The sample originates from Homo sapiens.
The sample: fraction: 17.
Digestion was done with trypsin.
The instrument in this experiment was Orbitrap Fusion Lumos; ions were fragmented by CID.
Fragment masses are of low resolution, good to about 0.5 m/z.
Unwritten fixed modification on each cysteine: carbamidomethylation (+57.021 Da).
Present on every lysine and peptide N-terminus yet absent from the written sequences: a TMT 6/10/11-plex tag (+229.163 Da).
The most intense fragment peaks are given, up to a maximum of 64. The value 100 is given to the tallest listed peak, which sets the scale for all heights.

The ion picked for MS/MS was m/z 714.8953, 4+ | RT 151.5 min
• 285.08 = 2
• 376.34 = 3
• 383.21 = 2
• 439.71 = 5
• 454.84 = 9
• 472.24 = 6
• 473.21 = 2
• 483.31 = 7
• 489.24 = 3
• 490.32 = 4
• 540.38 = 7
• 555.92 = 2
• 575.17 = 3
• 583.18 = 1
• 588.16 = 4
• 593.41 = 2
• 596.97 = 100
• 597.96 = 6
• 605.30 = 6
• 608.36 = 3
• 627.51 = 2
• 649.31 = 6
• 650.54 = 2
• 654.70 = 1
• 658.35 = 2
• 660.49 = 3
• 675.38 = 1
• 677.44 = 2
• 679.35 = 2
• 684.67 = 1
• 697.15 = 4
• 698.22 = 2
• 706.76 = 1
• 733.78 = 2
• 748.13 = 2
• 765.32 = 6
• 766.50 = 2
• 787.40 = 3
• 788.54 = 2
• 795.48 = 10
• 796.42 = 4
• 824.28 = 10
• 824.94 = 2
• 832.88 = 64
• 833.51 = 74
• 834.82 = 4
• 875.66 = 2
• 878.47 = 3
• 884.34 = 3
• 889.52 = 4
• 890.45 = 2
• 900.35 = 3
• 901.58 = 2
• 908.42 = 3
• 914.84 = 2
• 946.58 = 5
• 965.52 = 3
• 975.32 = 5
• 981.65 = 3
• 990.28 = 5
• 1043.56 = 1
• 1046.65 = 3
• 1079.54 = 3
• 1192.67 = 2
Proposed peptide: EIPPELGNLPSLNYLVLCDNK - very strong, 99%
Monoisotopic mass: 2855.5509 Da | Intensity explained: 57% | Protein: Leucine-rich repeat-containing protein 58 (LRRC58, Q96CX6) | Position in protein: 180-200 | Residues the ladder does not order: E1-E5, P10-L15
Ions assigned: {"b9(2+)": 596.97, "y12(2+)": 832.88, "b5": 795.48, "y12-18(2+) or y12-17(2+)": 824.28, "b6(2+)": 454.84, "y4": 765.32, "y3": 605.30, "y14(2+)": 946.58, "y5(2+)": 439.71, "b5 iso1": 796.42, "y2": 490.32, "y13(2+)": 889.52, "y6(2+)": 489.24, "b17(2+)": 1046.65, "y5": 878.47, "y1": 376.34, "b6": 908.42, "b8": 1079.54, "b7": 965.52, "y4(2+)": 383.21, "y4 iso1": 766.50, "b9": 1192.67}